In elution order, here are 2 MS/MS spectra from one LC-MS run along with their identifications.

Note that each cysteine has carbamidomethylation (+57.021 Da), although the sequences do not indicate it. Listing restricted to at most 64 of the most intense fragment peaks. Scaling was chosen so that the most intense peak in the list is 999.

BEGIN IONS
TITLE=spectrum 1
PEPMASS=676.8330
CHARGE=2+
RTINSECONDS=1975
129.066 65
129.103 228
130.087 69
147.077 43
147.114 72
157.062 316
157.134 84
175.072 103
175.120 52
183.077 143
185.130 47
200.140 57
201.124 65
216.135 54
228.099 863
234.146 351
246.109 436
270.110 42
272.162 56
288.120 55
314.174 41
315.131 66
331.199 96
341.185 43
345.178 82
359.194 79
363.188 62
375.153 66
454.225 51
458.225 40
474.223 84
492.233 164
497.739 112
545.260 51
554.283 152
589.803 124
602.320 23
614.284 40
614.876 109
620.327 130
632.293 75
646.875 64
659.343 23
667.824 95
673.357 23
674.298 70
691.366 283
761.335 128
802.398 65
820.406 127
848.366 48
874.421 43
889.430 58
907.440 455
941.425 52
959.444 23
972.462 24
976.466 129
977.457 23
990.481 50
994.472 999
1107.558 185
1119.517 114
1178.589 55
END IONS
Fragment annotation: 147.114 [y1]; 234.146 [y2]; 363.188 [y3]; 492.233 [y4]; 620.327 [y5]; 691.366 [y6]; 820.406 [y7]; 907.440 [y8]; 454.225 [y8^2+]; 994.472 [y9]; 497.739 [y9^2+]; 1107.558 [y10]; 554.283 [y10^2+]; 1178.589 [y11]; 589.803 [y11^2+]; 175.072 [b2]; 246.109 [b3]; 359.194 [b4]; 990.481 [b10]; 1119.517 [b11]; 129.103 [y1-H2O]; 130.087 [y1-NH3]; 216.135 [y2-H2O]; 345.178 [y3-H2O]; 474.223 [y4-H2O]; 602.320 [y5-H2O]; 673.357 [y6-H2O]; 802.398 [y7-H2O]; 889.430 [y8-H2O]; 976.466 [y9-H2O]; 157.062 [b2-H2O]; 228.099 [b3-H2O]; 341.185 [b4-H2O]; 972.462 [b10-H2O]; 147.077 [a2]; 331.199 [a4]; 667.824 [precursor-H2O^2+]; 157.134 [internal AL-CO]; 185.130 [internal AL]; 200.140 [internal AK]; 201.124 [internal LS]; 270.110 [internal SEA-H2O]; 272.162 [internal SAL]; 288.120 [internal SEA]; 375.153 [internal SSEA]; 458.225 [internal EAKE]
Plausible peptides:
1) SSALSSEAKEESK - 99%
Calculated monoisotopic mass: 1351.6467 Da | Cleavages seen: 11 of 12

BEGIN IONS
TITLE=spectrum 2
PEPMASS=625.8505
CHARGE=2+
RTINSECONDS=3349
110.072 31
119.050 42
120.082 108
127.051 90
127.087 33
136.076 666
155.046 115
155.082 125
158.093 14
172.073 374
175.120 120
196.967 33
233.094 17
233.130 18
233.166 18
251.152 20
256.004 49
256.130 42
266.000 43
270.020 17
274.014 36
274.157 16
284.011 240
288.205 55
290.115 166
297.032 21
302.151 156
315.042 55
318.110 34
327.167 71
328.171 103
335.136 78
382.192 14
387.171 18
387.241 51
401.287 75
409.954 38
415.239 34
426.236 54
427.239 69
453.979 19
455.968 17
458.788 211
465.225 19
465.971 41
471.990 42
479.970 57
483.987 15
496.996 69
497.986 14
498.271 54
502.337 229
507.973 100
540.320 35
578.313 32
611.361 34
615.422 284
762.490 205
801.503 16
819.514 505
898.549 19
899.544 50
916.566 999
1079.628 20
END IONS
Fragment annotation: 175.120 [y1]; 288.205 [y2]; 401.287 [y3]; 502.337 [y4]; 615.422 [y5]; 762.490 [y6]; 819.514 [y7]; 916.566 [y8]; 458.788 [y8^2+]; 1079.628 [y9]; 540.320 [y9^2+]; 172.073 [b2]; 335.136 [b3]; 158.093 [y1-NH3]; 801.503 [y7-H2O]; 898.549 [y8-H2O]; 899.544 [y8-NH3]; 155.046 [b2-NH3]; 318.110 [b3-NH3]; 127.087 [internal PG-CO]; 155.082 [internal PG]; 302.151 [internal PGF]; 415.239 [internal PGFL]; 120.082 [imm. F]; 136.076 [imm. Y]
Plausible peptides:
1) GNYPGFLTILR - 99%
Calculated monoisotopic mass: 1249.6819 Da | Cleavages seen: 9 of 10

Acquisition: Species sampled: Homo sapiens. These are HCD spectra.